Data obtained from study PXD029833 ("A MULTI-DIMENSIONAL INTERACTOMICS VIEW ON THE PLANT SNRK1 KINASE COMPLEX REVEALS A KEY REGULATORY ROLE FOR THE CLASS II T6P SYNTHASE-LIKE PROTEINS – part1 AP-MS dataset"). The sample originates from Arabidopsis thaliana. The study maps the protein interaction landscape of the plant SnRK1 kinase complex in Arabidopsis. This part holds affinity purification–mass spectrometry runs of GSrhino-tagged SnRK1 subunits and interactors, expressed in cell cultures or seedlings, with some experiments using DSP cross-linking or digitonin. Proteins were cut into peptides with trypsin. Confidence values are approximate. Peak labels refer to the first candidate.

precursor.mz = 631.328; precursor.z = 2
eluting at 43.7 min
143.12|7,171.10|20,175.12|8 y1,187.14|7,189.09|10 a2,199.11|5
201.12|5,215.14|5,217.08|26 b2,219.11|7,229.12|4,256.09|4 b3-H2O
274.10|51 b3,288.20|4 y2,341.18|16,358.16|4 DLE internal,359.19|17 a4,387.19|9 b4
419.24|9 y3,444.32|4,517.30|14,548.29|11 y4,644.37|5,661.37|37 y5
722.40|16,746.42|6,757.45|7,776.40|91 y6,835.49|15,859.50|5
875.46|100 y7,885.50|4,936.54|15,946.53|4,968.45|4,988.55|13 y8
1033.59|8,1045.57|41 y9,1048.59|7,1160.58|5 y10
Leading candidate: TDGLVDLEMLR, very strong
Modified residues: none; Intensity explained: 70%; Bonds covered: 10 of 10
Another precursor seems to contribute: LDPTIYDALIK (2+, m/z 631.36): b2 229.12, y4 444.32, y6 722.40, y7 835.49, y8 936.54, y9 1033.59